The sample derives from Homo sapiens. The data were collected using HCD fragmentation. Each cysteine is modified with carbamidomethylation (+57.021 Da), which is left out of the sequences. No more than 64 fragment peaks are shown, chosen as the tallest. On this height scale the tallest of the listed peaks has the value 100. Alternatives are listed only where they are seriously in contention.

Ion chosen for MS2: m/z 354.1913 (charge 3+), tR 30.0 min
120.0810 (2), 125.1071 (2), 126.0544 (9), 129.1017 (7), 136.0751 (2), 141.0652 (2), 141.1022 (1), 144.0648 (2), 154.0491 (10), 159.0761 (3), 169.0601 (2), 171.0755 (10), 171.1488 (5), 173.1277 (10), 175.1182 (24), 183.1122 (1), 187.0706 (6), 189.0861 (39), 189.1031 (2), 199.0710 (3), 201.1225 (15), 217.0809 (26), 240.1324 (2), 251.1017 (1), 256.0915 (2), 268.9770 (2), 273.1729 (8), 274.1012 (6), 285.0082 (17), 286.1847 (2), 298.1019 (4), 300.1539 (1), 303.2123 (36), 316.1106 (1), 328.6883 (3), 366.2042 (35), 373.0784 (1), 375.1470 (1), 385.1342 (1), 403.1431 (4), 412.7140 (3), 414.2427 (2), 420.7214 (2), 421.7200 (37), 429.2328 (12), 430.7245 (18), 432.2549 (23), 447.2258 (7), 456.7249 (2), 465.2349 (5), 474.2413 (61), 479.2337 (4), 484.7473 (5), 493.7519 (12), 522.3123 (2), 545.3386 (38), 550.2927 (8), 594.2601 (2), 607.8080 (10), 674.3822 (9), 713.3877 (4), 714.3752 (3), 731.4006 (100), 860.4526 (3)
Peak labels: 731.4006 is y6, 474.2413 is y8(2+), 189.0861 is SE-CO internal, 545.3386 is y4, 421.7200 is y7-H2O(2+), 303.2123 is y2, 366.2042 is y6(2+), 217.0809 is SE internal, 175.1182 is y1, 432.2549 is y3, 430.7245 is y7(2+), 201.1225 is b2, 173.1277 is a2, 674.3822 is y5, 273.1729 is y4(2+), 187.0706 is EG internal, 274.1012 is SEG internal, 465.2349 is y8-H2O(2+), 713.3877 is y6-H2O, 298.1019 is EGE-H2O internal, 403.1431 is SEGE internal, 199.0710 is SE-H2O internal, 714.3752 is y6-NH3, 328.6883 is y5-H2O(2+), 159.0761 is EG-CO internal, 286.1847 is y2-NH3, 169.0601 is EG-H2O internal, 256.0915 is SEG-H2O internal, 414.2427 is y3-H2O, 183.1122 is b2-H2O, 316.1106 is EGE internal, 300.1539 is GEL internal
Proposed sequence: LSEGELEKR - firm
Modifications: none | Formula: C44H77N13O17 | Matched intensity: 78% | Bonds covered: 8 of 8 | From protein: Pre-mRNA-processing factor 40 homolog A (PRPF40A, O75400) | Species: Homo sapiens | Observed mass: 1059.552 Da | Order not fixed by the main ion series: none